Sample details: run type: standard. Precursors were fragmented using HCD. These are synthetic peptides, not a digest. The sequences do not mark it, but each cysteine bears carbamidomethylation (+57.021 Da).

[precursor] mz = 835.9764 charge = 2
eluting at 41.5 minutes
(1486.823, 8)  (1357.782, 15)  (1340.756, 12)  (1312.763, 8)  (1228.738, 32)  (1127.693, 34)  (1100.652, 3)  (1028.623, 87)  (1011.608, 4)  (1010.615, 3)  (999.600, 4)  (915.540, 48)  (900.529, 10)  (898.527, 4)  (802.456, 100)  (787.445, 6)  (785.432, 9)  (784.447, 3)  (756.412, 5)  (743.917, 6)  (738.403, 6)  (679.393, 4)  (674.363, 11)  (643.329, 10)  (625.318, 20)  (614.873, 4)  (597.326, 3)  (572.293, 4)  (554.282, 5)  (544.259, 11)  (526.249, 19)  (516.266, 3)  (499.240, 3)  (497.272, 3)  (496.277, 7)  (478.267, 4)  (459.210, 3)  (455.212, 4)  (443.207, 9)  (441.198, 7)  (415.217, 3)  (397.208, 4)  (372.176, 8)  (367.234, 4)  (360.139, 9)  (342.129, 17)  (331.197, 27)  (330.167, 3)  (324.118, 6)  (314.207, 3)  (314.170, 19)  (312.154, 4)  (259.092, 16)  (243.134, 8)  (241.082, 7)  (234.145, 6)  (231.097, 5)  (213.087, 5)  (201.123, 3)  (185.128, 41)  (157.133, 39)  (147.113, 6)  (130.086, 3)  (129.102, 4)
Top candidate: ALEETVLIPRAFPSK
Probability: 99%
Elemental formula: C77H127N19O22; Precursor error: -1.2 ppm; Bond coverage: 11 of 14; Order not shown by the fragments: A1-L2, P9-A11
Identified fragments: {"y7": 802.46, "y9": 1028.62, "y8": 915.54, "b2": 185.13, "a2": 157.13, "y10": 1127.69, "y11": 1228.74, "y3": 331.20, "b6-H2O": 625.32, "b3": 314.17, "b5-H2O": 526.25, "int. EET-H2O": 342.13, "int. EE": 259.09, "y12": 1357.78, "b12": 1340.76, "b5": 544.26, "b6": 643.33, "int. EET": 360.14, "y7-NH3": 785.43, "int. LE": 243.13, "a12": 1312.76, "y13": 1486.82, "int. LEE": 372.18, "int. EE-H2O": 241.08, "y1": 147.11, "b7-H2O": 738.40, "y2": 234.15, "y13++": 743.92, "b7": 756.41, "int. ET-H2O": 213.09, "int. ET": 231.10, "int. ETV-H2O": 312.15, "y1-H2O": 129.10, "y12++": 679.39, "y11++": 614.87, "y4": 478.27, "y7-H2O": 784.45, "a5": 516.27, "int. EETV": 459.21, "y9-H2O": 1010.62, "int. TV": 201.12, "y1-NH3": 130.09, "int. ETV": 330.17, "int. TVL": 314.21}